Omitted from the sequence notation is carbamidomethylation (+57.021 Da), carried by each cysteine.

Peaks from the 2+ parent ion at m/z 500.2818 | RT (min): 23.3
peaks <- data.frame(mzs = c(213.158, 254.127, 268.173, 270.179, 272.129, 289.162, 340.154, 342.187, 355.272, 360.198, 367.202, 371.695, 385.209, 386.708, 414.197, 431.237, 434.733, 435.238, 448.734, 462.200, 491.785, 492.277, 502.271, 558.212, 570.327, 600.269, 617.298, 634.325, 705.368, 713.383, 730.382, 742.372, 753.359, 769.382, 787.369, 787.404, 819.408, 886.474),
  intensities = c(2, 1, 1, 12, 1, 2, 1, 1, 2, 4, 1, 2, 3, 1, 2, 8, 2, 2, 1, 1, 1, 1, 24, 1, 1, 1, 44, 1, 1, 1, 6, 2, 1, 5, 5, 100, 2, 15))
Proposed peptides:
1) IVGIDAAANR - almost certain, 99%
Elemental formula: C42H74N14O14; Share of listed intensity explained: 86%; Bond coverage: 8 of 9; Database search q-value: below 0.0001; Order not shown by the fragments: N9-R10
What each peak is: 213.158: b2, 270.179: b3, 289.162: y2, 342.187: y3-H2O, 360.198: y3, 385.209: VGID internal, 431.237: y4, 434.733: y9-H2O^2+, 435.238: y9-H2O^2+ iso1, 502.271: y5, 600.269: y6-NH3, 617.298: y6, 730.382: y7, 787.404: y8, 886.474: y9

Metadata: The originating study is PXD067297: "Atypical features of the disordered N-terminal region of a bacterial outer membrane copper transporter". The sample is from Caulobacter vibrioides NA1000. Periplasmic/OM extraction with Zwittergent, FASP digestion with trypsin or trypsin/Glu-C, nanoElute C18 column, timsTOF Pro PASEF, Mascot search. Recorded for this sample: strain: NA1000; medium: PYE. Protease: trypsin. MS instrument: timsTOF Pro.